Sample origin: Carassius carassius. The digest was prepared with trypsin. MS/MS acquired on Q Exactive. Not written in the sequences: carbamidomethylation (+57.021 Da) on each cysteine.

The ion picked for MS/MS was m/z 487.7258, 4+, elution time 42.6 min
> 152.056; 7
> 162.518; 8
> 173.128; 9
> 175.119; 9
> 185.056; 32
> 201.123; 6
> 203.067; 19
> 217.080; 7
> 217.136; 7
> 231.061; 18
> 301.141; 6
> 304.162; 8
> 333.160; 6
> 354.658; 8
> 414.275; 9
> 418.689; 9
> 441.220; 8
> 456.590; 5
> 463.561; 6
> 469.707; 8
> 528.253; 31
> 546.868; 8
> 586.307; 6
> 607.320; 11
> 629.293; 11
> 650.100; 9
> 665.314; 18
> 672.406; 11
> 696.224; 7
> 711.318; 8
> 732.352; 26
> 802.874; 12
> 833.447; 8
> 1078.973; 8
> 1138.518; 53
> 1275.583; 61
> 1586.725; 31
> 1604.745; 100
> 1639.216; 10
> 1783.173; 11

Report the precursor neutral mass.
1946.874 Da; that is (m/z − 1.00728) times 4.

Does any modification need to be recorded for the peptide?
Nope.

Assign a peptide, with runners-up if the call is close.
DDISEIHSLASDHSHER, probability 0.99

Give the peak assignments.
* 173.13 = int IS-CO
* 175.12 = y1
* 201.12 = int IS
* 203.07 = a2
* 217.08 = int SE
* 231.06 = b2
* 304.16 = y2
* 333.16 = y5++
* 441.22 = y3
* 463.56 = y12+++
* 469.71 = y8++
* 528.25 = y4
* 629.29 = y11-H2O++
* 665.31 = y5
* 802.87 = y14++
* 1138.52 = y10
* 1275.58 = y11
* 1586.73 = y14-H2O
* 1604.75 = y14

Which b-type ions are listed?
b2.

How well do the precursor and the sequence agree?
The calculated value is m/z 487.7252, and the resulting error is +1.2 ppm.

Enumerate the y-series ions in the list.
y1, y2, y3, y4, y5, y8, y10, y11, y12 and y14.

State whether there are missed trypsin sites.
There are none.